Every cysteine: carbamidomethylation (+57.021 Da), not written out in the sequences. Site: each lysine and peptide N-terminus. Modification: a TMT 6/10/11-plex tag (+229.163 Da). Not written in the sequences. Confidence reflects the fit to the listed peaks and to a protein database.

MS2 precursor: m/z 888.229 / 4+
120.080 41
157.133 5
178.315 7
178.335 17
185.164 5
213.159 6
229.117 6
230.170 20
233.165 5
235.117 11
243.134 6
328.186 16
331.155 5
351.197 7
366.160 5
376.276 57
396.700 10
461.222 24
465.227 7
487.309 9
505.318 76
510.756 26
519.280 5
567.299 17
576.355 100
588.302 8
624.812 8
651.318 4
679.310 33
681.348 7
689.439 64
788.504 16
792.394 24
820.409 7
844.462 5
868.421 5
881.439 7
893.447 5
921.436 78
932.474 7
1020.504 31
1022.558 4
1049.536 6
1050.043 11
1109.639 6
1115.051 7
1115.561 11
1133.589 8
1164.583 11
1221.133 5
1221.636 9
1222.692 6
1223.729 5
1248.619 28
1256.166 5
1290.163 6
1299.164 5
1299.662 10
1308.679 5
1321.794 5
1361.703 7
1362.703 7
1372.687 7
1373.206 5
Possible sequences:
- MASCLEVLDLFLNQPHMVLSSFVLAEK - 99%
Modifications: only the fixed ones
Molecular formula: C155[13C]8H263N35[15N]2O44S3
Calculated mass: 3548.8851 Da
Explained intensity: 78%
Bonds covered: 17 of 26
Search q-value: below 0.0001
Neutral mass: 3548.887 Da
Order taken from the database: M1-S3, F11-H16, S20-F22
Interpreted peaks: immonium F = 120.080, int VL-CO = 185.164, int VL = 213.159, int EV = 229.117, cleaved tag = 230.170, int PH = 235.117, int LE = 243.134, int VLD = 328.186, int PHM = 366.160, y1+ = 376.276, int PHMV = 465.227, y2-H2O+ = 487.309, y2+ = 505.318, b3+ = 519.280, y3+ = 576.355, a4+ = 651.318, b4+ = 679.310, y4+ = 689.439, y5+ = 788.504, b5+ = 792.394, a6+ = 893.447, b6+ = 921.436, b7+ = 1020.504, b16++ = 1049.536, b16++ isotope = 1050.043, y8+ = 1109.639, b17++ = 1115.051, b17++ isotope = 1115.561, b8+ = 1133.589, b18++ = 1164.583, b19++ = 1221.133, b19++ isotope = 1221.636, b9+ = 1248.619, b21-H2O++ = 1299.164, b21-NH3++ = 1299.662, y10+ = 1321.794, b10+ = 1361.703, b10+ isotope = 1362.703, b22-H2O++ = 1372.687

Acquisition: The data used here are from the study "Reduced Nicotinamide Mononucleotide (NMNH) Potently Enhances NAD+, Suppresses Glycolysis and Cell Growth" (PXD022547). Sampled organism(s): Homo sapiens. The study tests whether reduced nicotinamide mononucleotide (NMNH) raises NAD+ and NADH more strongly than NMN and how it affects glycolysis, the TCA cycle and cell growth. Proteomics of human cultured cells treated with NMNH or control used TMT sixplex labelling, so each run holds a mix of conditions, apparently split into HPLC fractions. Conditions of this sample: material: cultured cells. Protease for the digest: trypsin. Instrument: Orbitrap Fusion Lumos; fragmentation: HCD.